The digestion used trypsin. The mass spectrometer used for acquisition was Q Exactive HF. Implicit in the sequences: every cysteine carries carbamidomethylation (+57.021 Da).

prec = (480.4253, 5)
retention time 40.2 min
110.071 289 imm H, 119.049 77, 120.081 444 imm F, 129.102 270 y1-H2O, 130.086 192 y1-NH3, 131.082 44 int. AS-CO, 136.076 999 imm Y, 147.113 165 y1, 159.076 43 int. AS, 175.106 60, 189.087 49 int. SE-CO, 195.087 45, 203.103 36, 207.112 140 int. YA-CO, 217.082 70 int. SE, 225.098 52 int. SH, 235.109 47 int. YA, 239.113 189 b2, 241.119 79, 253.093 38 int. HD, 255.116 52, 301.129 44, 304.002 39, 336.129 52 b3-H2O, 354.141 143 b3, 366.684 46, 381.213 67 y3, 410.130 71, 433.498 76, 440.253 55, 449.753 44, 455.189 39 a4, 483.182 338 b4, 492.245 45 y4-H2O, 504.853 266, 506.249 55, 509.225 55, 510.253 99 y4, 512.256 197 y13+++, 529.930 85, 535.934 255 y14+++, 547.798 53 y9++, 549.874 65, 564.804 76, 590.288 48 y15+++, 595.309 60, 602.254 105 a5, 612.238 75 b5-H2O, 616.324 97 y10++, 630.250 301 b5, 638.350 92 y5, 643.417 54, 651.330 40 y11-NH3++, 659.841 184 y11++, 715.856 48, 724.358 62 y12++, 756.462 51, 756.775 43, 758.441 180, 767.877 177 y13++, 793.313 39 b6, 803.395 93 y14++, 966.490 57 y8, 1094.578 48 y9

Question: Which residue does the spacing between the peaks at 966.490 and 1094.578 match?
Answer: gap=128.088; residue=lysine (K); residue mass=128.095

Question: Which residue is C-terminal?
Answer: Lysine (K)

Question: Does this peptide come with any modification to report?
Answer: No modification to report.

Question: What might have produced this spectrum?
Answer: THDEFYASESHKDNVKESFK
How sure: very high, 99%